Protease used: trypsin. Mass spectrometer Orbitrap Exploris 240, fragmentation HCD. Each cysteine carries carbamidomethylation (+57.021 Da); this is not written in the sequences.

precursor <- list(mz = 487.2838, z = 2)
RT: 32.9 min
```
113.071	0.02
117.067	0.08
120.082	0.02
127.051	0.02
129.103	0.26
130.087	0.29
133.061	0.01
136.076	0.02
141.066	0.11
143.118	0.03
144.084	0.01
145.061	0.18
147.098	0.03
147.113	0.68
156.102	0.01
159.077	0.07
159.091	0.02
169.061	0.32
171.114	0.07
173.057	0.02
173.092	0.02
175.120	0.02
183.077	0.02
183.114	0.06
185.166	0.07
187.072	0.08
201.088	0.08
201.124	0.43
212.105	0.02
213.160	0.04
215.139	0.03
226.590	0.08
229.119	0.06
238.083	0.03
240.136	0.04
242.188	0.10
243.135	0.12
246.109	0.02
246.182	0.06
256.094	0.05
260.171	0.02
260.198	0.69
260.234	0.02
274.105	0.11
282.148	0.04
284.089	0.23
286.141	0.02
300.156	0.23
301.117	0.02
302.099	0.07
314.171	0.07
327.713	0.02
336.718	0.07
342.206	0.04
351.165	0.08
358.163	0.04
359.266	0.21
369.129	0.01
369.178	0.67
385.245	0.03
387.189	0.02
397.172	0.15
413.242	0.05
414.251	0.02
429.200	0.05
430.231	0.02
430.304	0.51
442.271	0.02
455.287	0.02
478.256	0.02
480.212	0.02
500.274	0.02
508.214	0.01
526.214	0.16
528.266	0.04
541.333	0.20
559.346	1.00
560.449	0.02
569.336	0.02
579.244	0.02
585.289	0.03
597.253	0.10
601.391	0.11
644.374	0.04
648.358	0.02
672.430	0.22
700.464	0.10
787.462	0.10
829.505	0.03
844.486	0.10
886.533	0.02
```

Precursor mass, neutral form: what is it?
First m/z − 1.00728, then × 2: 972.553 Da.

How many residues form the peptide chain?
Peptide length = 9 residues.

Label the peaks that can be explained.
117.067 [a2]; 127.051 [b2-H2O]; 129.103 [y1-H2O]; 130.087 [y1-NH3]; 145.061 [b2]; 147.113 [y1]; 246.109 [a3]; 246.182 [y2]; 256.094 [b3-H2O]; 274.105 [b3]; 286.141 [internal GEV]; 342.206 [internal EVL]; 359.266 [y3]; 455.287 [internal VLEI]; 601.391 [y5]; 700.464 [y6]; 829.505 [y7]; 886.533 [y8]

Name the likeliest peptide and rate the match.
SGEVLEIVK
ID confidence: almost certain, 99%

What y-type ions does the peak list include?
y1, y2, y3, y5, y6, y7 and y8.